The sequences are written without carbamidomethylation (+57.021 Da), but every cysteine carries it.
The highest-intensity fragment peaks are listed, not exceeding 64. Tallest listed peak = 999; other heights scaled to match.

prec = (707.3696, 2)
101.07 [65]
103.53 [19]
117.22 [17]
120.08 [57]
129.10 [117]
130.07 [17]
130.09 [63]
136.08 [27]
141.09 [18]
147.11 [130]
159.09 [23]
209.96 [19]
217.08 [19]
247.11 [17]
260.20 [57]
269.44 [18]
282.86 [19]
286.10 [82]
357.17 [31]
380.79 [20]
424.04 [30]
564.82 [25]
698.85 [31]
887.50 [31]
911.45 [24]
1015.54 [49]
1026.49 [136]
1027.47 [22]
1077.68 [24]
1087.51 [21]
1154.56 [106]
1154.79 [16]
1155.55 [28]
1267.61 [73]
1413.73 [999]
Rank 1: (fo)-EQIQDRLDQLK - 0.85
Formula: C59H100N18O22; Mass error: -0.9 ppm; Order not fixed by the main ion series: E1-Q2, D5-L7
Peak assignments: immonium Q 101.07 | y1-H2O+ 129.10 | y1-NH3+ 130.09 | y1+ 147.11 | y2+ 260.20 | b2+ 286.10 | y9++ 564.82 | precursor-NH3++ 698.85 | y7+ 887.50 | b7+ 911.45 | y8+ 1015.54 | b8+ 1026.49 | b9+ 1154.56 | b10+ 1267.61 | precursor+ 1413.73

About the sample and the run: Origin (species): Flavobacterium johnsoniae. Sample conditions: strain: CJ1827 (streptomycin-resistant derivative of ATCC 17061); material: cell lysate; medium: Casitone Yeast Extract (CYE); extract: anti-GFP co-immunoprecipitation after DSSO cross-linking. The digestion used trypsin. The mass spectrometer used for acquisition was Q Exactive Plus. Charge deconvolution was applied to those fragments whose charge was readable.